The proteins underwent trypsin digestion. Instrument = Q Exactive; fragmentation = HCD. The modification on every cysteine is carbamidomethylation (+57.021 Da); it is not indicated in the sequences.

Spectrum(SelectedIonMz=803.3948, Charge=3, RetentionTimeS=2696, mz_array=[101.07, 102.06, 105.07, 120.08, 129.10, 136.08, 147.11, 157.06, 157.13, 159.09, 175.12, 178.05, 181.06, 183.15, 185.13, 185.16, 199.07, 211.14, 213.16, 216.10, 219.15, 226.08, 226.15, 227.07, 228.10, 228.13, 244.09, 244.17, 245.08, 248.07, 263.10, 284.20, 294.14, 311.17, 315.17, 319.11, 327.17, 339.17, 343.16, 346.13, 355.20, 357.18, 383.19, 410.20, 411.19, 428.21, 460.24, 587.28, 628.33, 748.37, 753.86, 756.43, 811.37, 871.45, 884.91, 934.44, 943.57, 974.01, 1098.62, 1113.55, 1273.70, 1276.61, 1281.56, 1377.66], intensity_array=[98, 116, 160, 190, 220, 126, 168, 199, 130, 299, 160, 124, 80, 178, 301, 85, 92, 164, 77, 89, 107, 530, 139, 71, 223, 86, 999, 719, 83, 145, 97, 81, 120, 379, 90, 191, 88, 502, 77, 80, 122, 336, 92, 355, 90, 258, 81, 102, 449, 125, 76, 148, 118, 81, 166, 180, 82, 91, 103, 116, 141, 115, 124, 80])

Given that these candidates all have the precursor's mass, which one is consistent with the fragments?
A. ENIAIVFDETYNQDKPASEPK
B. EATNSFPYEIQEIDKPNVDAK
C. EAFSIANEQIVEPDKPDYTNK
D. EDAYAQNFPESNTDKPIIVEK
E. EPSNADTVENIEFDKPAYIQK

Option A: ENIAIVFDETYNQDKPASEPK. Matched b and y ions by option: 16 for A, 1 for B, 1 for C, 2 for D and 1 for E.

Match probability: 99%
Identified fragments: 101.07 -> immonium Q; 102.06 -> a1; 120.08 -> immonium F; 129.10 -> y1-18; 136.08 -> immonium Y; 147.11 -> y1; 157.13 -> int(IA-28); 185.13 -> int(IA); 185.16 -> int(IV-28); 213.16 -> int(IV); 216.10 -> a2; 226.08 -> b2-18; 226.15 -> y2-18; 227.07 -> b2-17; 228.13 -> int(NI); 244.09 -> b2; 244.17 -> y2; 245.08 -> int(DE); 263.10 -> int(FD); 284.20 -> int(AIV); 339.17 -> b3-18; 346.13 -> int(DET); 355.20 -> y3-18; 357.18 -> b3; 410.20 -> b4-18; 411.19 -> b4-17; 428.21 -> b4; 460.24 -> y4; 628.33 -> y6; 753.86 -> y13^2+; 756.43 -> y7; 811.37 -> y14^2+; 871.45 -> y8; 884.91 -> y15^2+; 934.44 -> y16^2+; 1113.55 -> y10; 1276.61 -> y11; 1377.66 -> y12